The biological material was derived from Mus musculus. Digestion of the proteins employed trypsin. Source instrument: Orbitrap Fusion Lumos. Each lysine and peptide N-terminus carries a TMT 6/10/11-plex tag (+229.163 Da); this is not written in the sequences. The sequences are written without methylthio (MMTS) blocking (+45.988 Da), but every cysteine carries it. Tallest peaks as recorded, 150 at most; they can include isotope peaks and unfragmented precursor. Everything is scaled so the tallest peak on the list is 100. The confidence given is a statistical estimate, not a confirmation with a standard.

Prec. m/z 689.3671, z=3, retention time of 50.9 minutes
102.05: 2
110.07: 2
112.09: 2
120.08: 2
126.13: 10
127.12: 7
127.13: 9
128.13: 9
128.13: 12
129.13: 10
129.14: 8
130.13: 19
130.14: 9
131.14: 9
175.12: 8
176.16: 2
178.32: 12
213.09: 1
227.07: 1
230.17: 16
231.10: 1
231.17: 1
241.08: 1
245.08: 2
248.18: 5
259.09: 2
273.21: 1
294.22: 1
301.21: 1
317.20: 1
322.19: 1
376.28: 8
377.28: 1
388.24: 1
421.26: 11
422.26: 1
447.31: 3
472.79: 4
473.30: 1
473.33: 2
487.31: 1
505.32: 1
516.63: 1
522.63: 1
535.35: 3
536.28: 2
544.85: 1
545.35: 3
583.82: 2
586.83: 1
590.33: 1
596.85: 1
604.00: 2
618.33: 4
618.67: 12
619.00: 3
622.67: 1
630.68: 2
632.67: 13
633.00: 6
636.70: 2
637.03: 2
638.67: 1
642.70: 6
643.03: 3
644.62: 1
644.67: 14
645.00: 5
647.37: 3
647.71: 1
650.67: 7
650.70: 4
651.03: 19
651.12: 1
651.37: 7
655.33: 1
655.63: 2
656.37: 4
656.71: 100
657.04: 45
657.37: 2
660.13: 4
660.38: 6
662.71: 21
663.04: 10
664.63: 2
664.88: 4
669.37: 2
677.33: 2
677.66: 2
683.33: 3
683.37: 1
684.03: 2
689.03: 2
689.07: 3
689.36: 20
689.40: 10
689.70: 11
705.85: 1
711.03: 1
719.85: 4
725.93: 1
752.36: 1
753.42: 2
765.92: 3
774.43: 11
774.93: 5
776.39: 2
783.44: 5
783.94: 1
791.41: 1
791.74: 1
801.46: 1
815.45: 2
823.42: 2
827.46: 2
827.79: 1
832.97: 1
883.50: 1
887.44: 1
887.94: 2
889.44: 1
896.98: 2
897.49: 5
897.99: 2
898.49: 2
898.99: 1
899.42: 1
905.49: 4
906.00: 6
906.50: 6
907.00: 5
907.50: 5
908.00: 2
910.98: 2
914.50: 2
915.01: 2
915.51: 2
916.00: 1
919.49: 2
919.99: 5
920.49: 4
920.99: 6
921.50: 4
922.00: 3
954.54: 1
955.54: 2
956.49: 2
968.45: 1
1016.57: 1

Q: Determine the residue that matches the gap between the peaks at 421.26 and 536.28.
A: Peak-to-peak difference 115.02; matches aspartate (D), residue mass 115.03.

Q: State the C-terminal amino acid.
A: Arginine, R.

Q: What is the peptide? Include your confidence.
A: ASVRKS[Phospho]FSEDVFR
P(correct): 98%
Other possibilities: none found

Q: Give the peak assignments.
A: 175.12 is y1 +R, 322.19 is y2 +F, 421.26 is y3 +V, 536.28 is y4 +D, 752.36 is y6 +SE, 899.42 is y7 +F, 301.21 is b1 +A, 388.24 is b2 +S, 487.31 is b3 +V, 823.42 is b10 2+, 968.45 is y8-H3PO4, 535.35 is b6-H3PO4 2+, 774.43 is b10-H3PO4 2+, 897.49 is b12-H3PO4 2+, 273.21 is a1, 656.71 is parent-H3PO4 3+, 689.36 is parent 3+, 102.05 is immonium E, 112.09 is immonium R-NH3, 120.08 is immonium F, 230.17 is intact tag, 126.13 is reporter ion, 127.12 is reporter ion, 127.13 is reporter ion, 128.13 is reporter ion, 128.13 is reporter ion, 129.13 is reporter ion, 129.14 is reporter ion, 130.13 is reporter ion, 130.14 is reporter ion, 131.14 is reporter ion, 231.17 is intact tag M+1, 422.26 is y3 M+1, 657.04 is parent-H3PO4 3+ M+1, 657.37 is parent-H3PO4 3+ M+2, 689.70 is parent 3+ M+1, 774.93 is b10-H3PO4 2+ M+1, 897.99 is b12-H3PO4 2+ M+1, 898.49 is b12-H3PO4 2+ M+2, 898.99 is b12-H3PO4 2+ M+3

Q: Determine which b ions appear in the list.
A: b1, b2, b3 and b10.